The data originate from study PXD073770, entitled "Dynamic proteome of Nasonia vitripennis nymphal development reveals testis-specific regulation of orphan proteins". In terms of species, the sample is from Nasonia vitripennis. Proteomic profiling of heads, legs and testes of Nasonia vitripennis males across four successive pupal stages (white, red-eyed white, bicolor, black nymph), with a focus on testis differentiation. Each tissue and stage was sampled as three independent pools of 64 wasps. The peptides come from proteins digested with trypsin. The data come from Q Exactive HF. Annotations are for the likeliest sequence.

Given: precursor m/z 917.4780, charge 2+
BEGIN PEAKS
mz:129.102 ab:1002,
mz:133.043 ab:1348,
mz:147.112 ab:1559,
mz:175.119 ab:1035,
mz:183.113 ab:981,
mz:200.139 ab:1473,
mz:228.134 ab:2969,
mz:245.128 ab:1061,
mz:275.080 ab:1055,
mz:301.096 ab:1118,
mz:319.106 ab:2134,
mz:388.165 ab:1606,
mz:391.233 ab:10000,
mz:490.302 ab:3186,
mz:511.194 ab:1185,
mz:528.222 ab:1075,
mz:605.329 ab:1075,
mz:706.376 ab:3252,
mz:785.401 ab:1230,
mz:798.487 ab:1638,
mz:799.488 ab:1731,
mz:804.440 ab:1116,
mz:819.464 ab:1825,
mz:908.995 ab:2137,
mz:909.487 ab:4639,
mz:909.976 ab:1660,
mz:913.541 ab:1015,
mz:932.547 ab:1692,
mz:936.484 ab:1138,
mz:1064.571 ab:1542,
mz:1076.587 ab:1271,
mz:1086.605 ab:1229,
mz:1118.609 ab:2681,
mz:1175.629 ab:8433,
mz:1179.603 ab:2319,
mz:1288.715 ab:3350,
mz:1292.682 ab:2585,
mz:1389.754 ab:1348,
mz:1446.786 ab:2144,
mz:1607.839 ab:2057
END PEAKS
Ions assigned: y_1-H2O+ (129.102) | immonium C(cam) (133.043) | y_1+ (147.112) | a_2+ (200.139) | b_2+ (228.134) | internal PF (245.128) | internal NC(cam) (275.080) | internal C(cam)GT-H2O (301.096) | internal C(cam)GT (319.106) | b_3+ (388.165) | y_3+ (391.233) | y_4+ (490.302) | b_5-H2O+ (528.222) | y_5+ (605.329) | y_6+ (706.376) | y_7+ (819.464) | y_8+ (932.547) | y_10+ (1118.609) | y_11+ (1175.629) | y_12+ (1288.715) | y_13+ (1389.754) | y_14+ (1446.786)
First choice: LNC(cam)GTLGGELITDVPFK - 99%
Mods: carbamidomethylation on C3
Formula: C81H132N20O26S
Protein match: Phosrestin-1 (A0A7M7GE38)
Taxon: Nasonia vitripennis
Precursor neutral mass: 1832.941 Da
Order not shown by the fragments: L1-N2, G8-E9, P15-F16